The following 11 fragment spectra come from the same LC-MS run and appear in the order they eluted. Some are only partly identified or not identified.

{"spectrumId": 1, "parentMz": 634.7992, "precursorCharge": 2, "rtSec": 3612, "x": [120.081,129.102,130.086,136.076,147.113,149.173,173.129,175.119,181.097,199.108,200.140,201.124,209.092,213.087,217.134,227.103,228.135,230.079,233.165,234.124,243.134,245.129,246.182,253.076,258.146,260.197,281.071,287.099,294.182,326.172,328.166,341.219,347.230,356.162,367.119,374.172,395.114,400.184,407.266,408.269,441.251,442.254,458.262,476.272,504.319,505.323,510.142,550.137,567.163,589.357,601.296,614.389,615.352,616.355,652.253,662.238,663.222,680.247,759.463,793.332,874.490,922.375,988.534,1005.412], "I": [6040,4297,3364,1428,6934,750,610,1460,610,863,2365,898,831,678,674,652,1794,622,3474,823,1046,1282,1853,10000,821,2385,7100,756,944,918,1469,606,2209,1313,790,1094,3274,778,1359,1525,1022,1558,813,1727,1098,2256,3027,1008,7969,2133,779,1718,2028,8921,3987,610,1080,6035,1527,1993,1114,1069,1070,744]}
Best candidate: C[+39.9949]HNDGIIETVK [more likely than not]
Peak assignments: [(253.08, "a2"), (567.16, "b5"), (281.07, "b2"), (147.11, "y1"), (680.25, "b6"), (129.10, "y1-H2O"), (652.25, "a6"), (130.09, "y1-NH3"), (395.11, "b3"), (510.14, "b4"), (347.23, "y3"), (589.36, "y5"), (793.33, "b7"), (246.18, "y2"), (476.27, "y4"), (759.46, "y7"), (874.49, "y8"), (663.22, "b6-NH3"), (988.53, "y9"), (922.38, "b8"), (243.13, "int IE"), (550.14, "b5-NH3"), (201.12, "int TV"), (458.26, "y4-H2O"), (367.12, "a3"), (400.18, "int NDGI"), (287.10, "int NDG"), (1005.41, "b9-H2O"), (230.08, "int ND"), (662.24, "b6-H2O"), (173.13, "int TV-CO")]

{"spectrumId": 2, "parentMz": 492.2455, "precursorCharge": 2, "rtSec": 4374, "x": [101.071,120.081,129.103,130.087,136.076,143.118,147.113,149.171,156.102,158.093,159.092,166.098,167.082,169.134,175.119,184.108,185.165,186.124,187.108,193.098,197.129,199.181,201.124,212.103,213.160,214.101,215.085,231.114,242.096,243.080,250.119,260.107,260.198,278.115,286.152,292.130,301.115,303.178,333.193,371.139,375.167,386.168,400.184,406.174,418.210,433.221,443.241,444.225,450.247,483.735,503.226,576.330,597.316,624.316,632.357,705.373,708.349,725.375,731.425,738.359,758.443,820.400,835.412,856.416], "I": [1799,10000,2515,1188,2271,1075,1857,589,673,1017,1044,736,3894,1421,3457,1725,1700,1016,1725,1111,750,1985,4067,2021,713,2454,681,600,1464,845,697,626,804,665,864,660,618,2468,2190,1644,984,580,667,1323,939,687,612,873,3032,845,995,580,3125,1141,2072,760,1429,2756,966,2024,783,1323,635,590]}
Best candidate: FPNYQWK isolated at M+1 [highly likely]
Cleavages seen: 5 of 6
From protein: Putative TIGR01619 family protein (HMPREF0397_0138, D5RAA3)
Order not fixed by the main ion series: Y4-Q5
Peak assignments: [(120.08, "imm. F"), (129.10, "y1-H2O"), (136.08, "imm. Y"), (333.19, "y2"), (738.36, "y5"), (147.11, "y1"), (101.07, "imm. Q"), (406.17, "int NYQ"), (130.09, "y1-NH3"), (624.32, "y4"), (159.09, "imm. W"), (503.23, "int PNYQ"), (375.17, "int PNY"), (418.21, "y6(2+)"), (444.23, "y3-NH3"), (835.41, "y6"), (443.24, "y3-H2O")]

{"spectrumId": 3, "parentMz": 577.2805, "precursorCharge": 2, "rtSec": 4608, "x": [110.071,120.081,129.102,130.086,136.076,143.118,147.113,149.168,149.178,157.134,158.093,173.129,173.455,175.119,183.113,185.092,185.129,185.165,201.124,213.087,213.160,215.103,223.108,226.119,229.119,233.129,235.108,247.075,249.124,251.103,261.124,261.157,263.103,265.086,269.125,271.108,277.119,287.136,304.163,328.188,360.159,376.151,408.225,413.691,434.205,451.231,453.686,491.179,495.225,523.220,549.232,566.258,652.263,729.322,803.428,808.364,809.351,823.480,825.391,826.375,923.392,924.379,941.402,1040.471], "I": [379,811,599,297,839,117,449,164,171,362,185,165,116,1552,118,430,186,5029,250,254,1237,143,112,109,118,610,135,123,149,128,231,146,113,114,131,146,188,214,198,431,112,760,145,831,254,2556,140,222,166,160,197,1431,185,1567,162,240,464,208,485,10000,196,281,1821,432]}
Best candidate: IVDPYN[+0.9840]FER [almost certain]
Cleavages seen: 8 of 8
From protein: Phosphate acetyltransferase (pta, D5RD20)
Order not fixed by the main ion series: none
Peak assignments: [(826.38, "y6"), (185.17, "a2"), (451.23, "y3"), (941.40, "y7"), (729.32, "y5"), (175.12, "y1"), (566.26, "y4"), (213.16, "b2"), (136.08, "imm. Y"), (413.69, "y6(2+)"), (120.08, "imm. F"), (376.15, "int DPY"), (233.13, "int PY-CO"), (809.35, "y6-NH3"), (1040.47, "y8"), (328.19, "b3"), (185.09, "int DP-CO"), (924.38, "y7-NH3"), (213.09, "int DP"), (434.21, "y3-NH3"), (808.36, "y6-H2O"), (261.12, "int PY"), (491.18, "int DPYN[+0.9840]"), (287.14, "y2-NH3"), (304.16, "y2"), (549.23, "y4-NH3"), (923.39, "y7-H2O"), (277.12, "int FE"), (158.09, "y1-NH3"), (652.26, "int PYN[+0.9840]FE"), (523.22, "int PYN[+0.9840]F"), (249.12, "int FE-CO"), (215.10, "int VD"), (235.11, "int N[+0.9840]F-CO"), (263.10, "int N[+0.9840]F")]

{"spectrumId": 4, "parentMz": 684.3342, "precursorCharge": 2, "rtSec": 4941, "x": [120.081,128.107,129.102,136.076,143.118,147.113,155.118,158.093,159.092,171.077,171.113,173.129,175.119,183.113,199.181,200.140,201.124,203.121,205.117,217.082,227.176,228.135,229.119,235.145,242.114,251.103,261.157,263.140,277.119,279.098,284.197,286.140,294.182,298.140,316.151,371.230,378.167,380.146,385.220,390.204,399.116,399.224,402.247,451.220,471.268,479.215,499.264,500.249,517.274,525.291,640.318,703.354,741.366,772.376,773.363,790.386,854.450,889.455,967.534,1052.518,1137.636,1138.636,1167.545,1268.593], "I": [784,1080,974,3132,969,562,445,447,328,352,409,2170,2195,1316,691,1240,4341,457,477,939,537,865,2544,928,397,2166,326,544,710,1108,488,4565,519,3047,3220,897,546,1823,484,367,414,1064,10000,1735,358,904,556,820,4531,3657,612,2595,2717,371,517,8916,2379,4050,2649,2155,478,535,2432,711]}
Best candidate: VTDYVSWN[+0.9840]GGLR [almost certain]
Cleavages seen: 9 of 11
From protein: Uncharacterized protein (HMPREF0397_0082, D5RA47)
Order not fixed by the main ion series: G9-L11
Peak assignments: [(402.25, "y4"), (790.39, "y7"), (517.27, "y5"), (201.12, "b2"), (889.46, "y8"), (316.15, "b3"), (136.08, "imm. Y"), (298.14, "b3-H2O"), (703.35, "y6"), (1167.55, "y10"), (175.12, "y1"), (173.13, "a2"), (251.10, "int DY-CO"), (1052.52, "y9"), (380.15, "int TDY"), (451.22, "a4"), (183.11, "b2-H2O"), (279.10, "int DY"), (143.12, "int GL-CO"), (217.08, "int TD"), (235.15, "int YV-CO"), (479.22, "b4"), (228.14, "int GGL"), (500.25, "y5-NH3"), (1268.59, "y11"), (378.17, "int DYV"), (263.14, "int YV"), (773.36, "y7-NH3"), (385.22, "y4-NH3"), (158.09, "y1-NH3"), (171.11, "int GL"), (772.38, "y7-H2O"), (159.09, "imm. W")]

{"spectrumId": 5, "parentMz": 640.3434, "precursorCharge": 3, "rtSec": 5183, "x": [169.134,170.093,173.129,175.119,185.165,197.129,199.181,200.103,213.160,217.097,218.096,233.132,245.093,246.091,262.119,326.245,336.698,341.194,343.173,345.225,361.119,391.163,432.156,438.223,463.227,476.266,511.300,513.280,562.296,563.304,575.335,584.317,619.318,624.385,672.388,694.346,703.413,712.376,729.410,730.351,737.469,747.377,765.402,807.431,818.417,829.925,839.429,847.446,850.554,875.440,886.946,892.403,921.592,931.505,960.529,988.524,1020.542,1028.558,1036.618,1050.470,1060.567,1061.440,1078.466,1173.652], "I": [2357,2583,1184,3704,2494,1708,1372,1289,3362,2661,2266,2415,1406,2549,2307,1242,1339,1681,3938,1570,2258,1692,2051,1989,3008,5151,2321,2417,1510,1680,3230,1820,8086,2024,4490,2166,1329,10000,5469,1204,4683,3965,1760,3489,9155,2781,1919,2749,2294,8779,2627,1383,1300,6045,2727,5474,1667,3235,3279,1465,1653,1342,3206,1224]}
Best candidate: RAN[+0.9840]AVAQYLIAQGVSSNR [highly likely]
Cleavages seen: 12 of 17
From protein: OmpA family protein (pdsO, D5REW7)
Order not fixed by the main ion series: R1-N3, A4-V5, S15-N17
Peak assignments: [(712.38, "b7"), (818.42, "y8"), (875.44, "b8"), (619.32, "y6"), (931.51, "y9"), (988.52, "b9"), (747.38, "y7"), (343.17, "b3"), (175.12, "y1"), (463.23, "y4"), (847.45, "a8"), (960.53, "a9"), (513.28, "b5"), (438.22, "b8(2+)"), (584.32, "b6"), (562.30, "y5"), (200.10, "int AQ"), (730.35, "y7-NH3")]

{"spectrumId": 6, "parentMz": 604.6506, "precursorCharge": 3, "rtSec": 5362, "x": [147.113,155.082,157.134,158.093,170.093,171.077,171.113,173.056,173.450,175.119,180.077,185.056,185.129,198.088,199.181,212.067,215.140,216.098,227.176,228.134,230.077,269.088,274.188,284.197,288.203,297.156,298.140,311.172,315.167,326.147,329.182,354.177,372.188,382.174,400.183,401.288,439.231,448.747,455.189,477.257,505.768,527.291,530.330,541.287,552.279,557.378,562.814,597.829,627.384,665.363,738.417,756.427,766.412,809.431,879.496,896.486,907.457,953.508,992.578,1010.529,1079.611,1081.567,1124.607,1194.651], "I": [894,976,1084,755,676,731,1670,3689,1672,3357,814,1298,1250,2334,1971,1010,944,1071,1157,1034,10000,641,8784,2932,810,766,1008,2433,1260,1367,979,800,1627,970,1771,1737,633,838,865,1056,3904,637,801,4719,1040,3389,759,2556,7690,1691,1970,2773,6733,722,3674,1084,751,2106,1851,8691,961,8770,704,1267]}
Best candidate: [+57.0215]-DGGLGIIAGGGMEPELLR [about even]
Peak assignments: [(230.08, "b2"), (627.38, "y5"), (173.06, "b1"), (175.12, "y1"), (284.20, "int LGI"), (756.43, "y6"), (738.42, "y6-H2O"), (400.18, "b4"), (401.29, "y3"), (665.36, "b7-H2O"), (372.19, "a4"), (552.28, "b6-H2O"), (228.13, "int GGL"), (212.07, "b2-H2O"), (382.17, "b4-H2O"), (288.20, "y2"), (530.33, "y4"), (158.09, "y1-NH3"), (907.46, "b11-H2O"), (269.09, "b3-H2O")]

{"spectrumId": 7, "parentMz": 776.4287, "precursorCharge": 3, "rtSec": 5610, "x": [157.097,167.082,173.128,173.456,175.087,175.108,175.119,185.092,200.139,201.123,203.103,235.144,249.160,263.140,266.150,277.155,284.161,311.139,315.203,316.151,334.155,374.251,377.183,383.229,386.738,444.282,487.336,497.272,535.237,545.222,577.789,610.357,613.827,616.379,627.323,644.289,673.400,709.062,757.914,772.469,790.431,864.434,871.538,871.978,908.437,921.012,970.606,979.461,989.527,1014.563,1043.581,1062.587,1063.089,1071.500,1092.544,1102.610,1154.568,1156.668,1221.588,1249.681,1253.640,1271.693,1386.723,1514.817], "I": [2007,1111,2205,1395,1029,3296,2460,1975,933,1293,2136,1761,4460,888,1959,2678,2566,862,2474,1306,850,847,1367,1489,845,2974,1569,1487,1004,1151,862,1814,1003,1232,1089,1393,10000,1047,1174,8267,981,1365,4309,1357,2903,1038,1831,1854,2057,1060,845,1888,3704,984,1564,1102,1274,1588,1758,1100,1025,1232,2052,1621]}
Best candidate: TTPSVVNIKDN[+0.9840]GEVVVGEIAKR isolated at M+1 [highly likely]
Cleavages seen: 14 of 21
From protein: Chaperone protein DnaK (dnaK, Q8RH05)
Order not fixed by the main ion series: P3-V5, V6-I8, G12-E13, A20-K21
Peak assignments: [(673.40, "y6"), (772.47, "y7"), (871.54, "y8"), (1063.09, "y20(2+) M+1"), (175.11, "a2"), (284.16, "int PSV"), (175.12, "y1"), (203.10, "b2"), (1386.72, "y13"), (157.10, "int VG"), (185.09, "b2-H2O"), (266.15, "int PSV-H2O"), (1062.59, "y20(2+)"), (970.61, "y9"), (610.36, "int PSVVNI"), (1514.82, "y14"), (1156.67, "y11"), (487.34, "y4"), (383.23, "int PSVV"), (497.27, "int PSVVN"), (616.38, "y5"), (1271.69, "y12"), (757.91, "y14(2+)"), (921.01, "y17(2+)"), (200.14, "int AK"), (374.25, "y3"), (386.74, "y7(2+)")]

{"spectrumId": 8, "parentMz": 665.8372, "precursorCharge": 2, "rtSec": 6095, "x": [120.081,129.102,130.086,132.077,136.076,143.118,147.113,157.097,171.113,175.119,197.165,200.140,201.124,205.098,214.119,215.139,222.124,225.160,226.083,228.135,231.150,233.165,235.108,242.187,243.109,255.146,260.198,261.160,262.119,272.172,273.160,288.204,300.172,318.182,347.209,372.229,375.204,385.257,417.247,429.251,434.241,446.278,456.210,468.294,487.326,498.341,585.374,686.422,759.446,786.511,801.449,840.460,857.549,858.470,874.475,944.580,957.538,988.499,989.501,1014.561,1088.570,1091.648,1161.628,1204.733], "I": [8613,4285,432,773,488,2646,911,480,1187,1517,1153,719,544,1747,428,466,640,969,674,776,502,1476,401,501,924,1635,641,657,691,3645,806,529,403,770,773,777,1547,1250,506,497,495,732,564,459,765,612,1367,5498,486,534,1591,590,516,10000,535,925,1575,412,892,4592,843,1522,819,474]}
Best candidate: NQVDDLLDEIR isolated at M+1 [about even]; DNINRNQTDLK [less likely]; NLDEILSHFDK [less likely]
Another sequence also explains some of the peaks.
Peak assignments (best match): [(175.12, "y1"), (243.11, "b2"), (989.50, "y8 M+1"), (226.08, "b2-NH3"), (288.20, "y2"), (417.25, "y3"), (988.50, "y8")]

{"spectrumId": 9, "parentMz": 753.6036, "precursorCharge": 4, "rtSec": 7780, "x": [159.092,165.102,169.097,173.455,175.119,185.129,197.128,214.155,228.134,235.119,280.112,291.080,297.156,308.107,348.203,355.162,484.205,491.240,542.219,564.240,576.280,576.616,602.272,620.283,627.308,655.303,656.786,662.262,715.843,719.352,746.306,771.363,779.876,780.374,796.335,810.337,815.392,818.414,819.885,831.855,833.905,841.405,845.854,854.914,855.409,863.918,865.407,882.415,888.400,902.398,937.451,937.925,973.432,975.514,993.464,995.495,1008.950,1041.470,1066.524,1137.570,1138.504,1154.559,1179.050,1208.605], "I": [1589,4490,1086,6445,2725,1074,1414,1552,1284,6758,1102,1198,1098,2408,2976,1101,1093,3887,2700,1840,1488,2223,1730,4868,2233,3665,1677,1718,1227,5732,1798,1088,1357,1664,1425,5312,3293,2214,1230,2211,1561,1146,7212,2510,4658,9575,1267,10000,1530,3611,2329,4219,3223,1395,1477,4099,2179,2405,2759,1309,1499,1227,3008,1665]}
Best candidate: unidentified

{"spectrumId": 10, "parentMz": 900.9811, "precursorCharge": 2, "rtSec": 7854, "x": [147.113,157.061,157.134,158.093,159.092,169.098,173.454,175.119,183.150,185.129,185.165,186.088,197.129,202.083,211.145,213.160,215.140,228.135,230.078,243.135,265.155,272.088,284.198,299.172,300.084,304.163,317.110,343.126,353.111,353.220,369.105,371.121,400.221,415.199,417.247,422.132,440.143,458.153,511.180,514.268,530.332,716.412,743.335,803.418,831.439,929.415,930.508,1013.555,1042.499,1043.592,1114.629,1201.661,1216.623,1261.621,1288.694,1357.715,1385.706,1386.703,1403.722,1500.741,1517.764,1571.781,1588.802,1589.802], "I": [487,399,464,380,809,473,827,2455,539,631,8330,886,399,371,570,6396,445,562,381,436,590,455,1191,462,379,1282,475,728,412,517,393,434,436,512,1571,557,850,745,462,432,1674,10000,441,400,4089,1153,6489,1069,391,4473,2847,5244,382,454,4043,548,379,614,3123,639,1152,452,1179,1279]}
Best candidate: VLANN[+0.9840]SSAIVDWLIER [almost certain]
Cleavages seen: 14 of 15
From protein: Urocanate reductase (HMPREF0397_1462, D5RE27)
Order not fixed by the main ion series: V1-L2
Peak assignments: [(716.41, "y5"), (185.17, "a2"), (930.51, "y7"), (213.16, "b2"), (1201.66, "y10"), (1043.59, "y8"), (831.44, "y6"), (1288.69, "y11"), (1403.72, "y12"), (1114.63, "y9"), (175.12, "y1"), (530.33, "y4"), (417.25, "y3"), (304.16, "y2"), (1589.80, "y14 M+1"), (284.20, "b3"), (1588.80, "y14"), (1517.76, "y13"), (186.09, "int AN"), (159.09, "imm. W"), (1500.74, "y13-NH3"), (185.13, "int LA"), (1386.70, "y12-NH3"), (415.20, "int DWL"), (317.11, "int NN[+0.9840]S"), (157.13, "int LA-CO"), (299.17, "int LAN"), (1571.78, "y14-NH3"), (215.14, "int IE-CO"), (243.14, "int IE"), (400.22, "y3-NH3"), (514.27, "int IVDW"), (230.08, "int NN[+0.9840]"), (158.09, "y1-NH3"), (1385.71, "y12-H2O"), (202.08, "int NN[+0.9840]-CO")]

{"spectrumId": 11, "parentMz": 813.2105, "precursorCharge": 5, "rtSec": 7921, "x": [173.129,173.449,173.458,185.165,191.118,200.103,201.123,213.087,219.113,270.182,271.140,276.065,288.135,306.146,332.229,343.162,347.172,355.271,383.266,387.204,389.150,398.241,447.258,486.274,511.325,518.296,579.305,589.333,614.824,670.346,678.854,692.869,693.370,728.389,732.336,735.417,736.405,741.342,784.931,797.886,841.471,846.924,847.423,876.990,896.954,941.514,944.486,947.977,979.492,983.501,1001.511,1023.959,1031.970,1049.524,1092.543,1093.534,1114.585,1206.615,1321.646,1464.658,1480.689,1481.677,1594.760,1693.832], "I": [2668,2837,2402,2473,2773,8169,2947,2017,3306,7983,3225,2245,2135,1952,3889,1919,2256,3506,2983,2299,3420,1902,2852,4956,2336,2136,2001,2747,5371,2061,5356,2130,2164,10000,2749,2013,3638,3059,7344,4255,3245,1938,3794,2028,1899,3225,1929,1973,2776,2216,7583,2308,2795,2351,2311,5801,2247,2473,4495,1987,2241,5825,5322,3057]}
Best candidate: QDVINAVM[+15.9949]AHHNEVEFETVEAILVQAADAVSASRPGAR isolated at M+1 [more likely than not]; QDVIN[+0.9840]AVM[+15.9949]AHHNEVEFETVEAILVQAADAVSASRPGAR [less likely]
Either deamidation, or the instrument picked a heavier isotope.
From protein: Ribonuclease Y (rny, Q8RHT2)
Peak assignments (best match): [(728.39, "y15(2+)"), (784.93, "y16(2+)"), (614.82, "y13(2+)"), (678.85, "y14(2+)"), (486.27, "y10(2+)"), (841.47, "y17(2+)"), (271.14, "int QAA"), (941.51, "y19(2+)"), (1031.97, "b18-H2O(2+)"), (670.35, "y14-NH3(2+)"), (876.99, "y18(2+)"), (579.31, "y12(2+)"), (343.16, "b3"), (398.24, "int VINA")]

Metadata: The sample under study is from Fusobacterium nucleatum subsp. nucleatum ATCC 23726. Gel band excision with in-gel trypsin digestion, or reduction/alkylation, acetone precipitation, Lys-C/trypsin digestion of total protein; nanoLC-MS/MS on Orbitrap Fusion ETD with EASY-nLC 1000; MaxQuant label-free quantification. Experimental condition: strain: ATCC 23726; material: cells; genome: NZ_CP028109.1. Cleavage enzyme: trypsin. Instrument: Orbitrap Fusion (fragmentation by HCD).